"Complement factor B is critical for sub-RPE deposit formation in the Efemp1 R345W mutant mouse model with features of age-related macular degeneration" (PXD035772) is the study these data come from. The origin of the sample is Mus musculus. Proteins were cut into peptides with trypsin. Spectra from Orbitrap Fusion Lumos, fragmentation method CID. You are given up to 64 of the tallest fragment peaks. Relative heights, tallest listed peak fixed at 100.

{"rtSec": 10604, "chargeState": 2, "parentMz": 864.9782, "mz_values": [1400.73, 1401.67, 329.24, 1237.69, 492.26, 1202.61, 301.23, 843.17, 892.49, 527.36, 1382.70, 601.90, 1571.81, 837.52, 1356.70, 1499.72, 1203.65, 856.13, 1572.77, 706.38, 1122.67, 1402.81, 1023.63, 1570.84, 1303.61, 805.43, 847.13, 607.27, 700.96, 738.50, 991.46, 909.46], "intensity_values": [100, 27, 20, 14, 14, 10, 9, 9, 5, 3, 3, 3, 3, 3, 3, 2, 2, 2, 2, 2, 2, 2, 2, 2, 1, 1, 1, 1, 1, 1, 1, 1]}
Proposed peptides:
1. [+229.1629]-VPTPNVSVVDLTCR [0.99]
Formula: C72[13C]4H130N19[15N]O23S
Calculated monoisotopic mass: 1727.9443 Da
Matched intensity: 71%
Backbone bonds with an ion: 7 of 13
Observed mass: 1727.942 Da
Order taken from the database: P2-T3, P4-V6, L11-R14
Peak assignments: b(1) (329.24); y(4) (492.26); b(3) (527.36); y(5) (607.27); y(6) (706.38); y(7) (805.43); b(6) (837.52); y(8) (892.49); b(8) (1023.63); b(9) (1122.67); y(11) (1202.61); b(10) (1237.69); y(13)-H2O (1382.70); y(13) (1400.73)